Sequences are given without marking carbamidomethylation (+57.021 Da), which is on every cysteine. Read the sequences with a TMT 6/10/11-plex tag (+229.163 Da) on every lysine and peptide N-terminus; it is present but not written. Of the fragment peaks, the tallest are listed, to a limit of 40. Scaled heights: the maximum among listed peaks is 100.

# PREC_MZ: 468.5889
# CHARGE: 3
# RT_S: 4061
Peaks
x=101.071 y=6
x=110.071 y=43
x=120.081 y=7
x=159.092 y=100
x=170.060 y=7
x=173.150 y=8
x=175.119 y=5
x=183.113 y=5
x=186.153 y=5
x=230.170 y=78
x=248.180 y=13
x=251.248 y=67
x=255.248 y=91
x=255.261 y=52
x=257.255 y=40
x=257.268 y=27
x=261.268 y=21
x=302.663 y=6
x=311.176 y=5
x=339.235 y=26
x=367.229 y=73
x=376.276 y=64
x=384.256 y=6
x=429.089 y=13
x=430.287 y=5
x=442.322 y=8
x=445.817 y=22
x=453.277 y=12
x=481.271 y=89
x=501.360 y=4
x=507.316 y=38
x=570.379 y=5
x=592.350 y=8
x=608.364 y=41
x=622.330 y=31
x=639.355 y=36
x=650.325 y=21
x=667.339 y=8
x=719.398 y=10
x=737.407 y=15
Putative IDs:
1. HNWETMK (near certain, 99%)
Mods: only the fixed ones; Calculated mass: 1402.7433 Da; Share of listed intensity explained: 58%; Bond coverage: 6 of 6; From protein: thioredoxin-disulfide reductase (NADPH) (A0A3Q2C8C1); Species: Cyprinodon variegatus; Residues the ladder does not order: none
Marked peaks: y1 at 376.276; y2 at 507.316; y3 at 608.364; y4 at 737.407; b1 at 367.229; b2 at 481.271; y4-H2O at 719.398; b3-NH3 at 650.325; a1 at 339.235; a2 at 453.277; a3 at 639.355; Imm-H at 110.071; Imm-W at 159.092; whole tag at 230.170

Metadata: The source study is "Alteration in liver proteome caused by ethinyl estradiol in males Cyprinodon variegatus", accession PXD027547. The analysed material came from Cyprinodon variegatus. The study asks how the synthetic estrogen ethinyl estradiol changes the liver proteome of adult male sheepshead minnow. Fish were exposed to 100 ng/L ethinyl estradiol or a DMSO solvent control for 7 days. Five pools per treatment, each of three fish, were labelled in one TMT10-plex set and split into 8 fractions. The sample: run type: fraction series; material: liver; sex: male; TMT mix: 5 ethinyl estradiol 100 ng/L pools and 5 solvent control (DMSO) pools; time: 7 days exposure. The enzyme used for digestion was trypsin. These spectra were measured on LTQ Orbitrap Elite.